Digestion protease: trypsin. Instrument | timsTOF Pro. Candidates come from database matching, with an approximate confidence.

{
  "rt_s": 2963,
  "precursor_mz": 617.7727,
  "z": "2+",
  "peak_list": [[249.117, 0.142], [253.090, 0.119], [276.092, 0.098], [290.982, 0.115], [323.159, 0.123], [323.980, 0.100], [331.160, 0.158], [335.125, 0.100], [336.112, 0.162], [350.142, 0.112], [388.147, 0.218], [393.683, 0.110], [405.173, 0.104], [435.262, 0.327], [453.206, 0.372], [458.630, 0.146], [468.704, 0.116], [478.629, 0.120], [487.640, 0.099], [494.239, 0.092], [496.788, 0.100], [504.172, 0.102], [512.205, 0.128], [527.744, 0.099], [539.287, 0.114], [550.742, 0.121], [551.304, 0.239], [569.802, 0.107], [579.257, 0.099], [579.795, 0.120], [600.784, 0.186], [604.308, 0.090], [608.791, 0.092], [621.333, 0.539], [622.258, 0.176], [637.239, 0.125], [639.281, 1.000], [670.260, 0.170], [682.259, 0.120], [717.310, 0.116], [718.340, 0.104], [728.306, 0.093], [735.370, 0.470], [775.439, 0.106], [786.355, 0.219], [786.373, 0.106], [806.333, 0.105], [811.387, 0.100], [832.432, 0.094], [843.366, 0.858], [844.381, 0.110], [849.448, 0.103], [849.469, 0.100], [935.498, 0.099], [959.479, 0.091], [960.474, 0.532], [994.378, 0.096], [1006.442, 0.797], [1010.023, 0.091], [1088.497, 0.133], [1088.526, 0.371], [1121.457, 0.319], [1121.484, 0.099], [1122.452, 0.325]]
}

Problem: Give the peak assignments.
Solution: 453.206 (y3 +YDR); 639.281 (y4 +W); 786.355 (y5 +F); 393.683 (y5 2+); 843.366 (y6 +G); 1006.442 (y7 +Y); 1121.457 (y8 +D); 622.258 (y4-NH3); 1122.452 (y8 isotope)

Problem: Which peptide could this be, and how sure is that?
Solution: IDYGFWYDR
Estimated probability: 0.99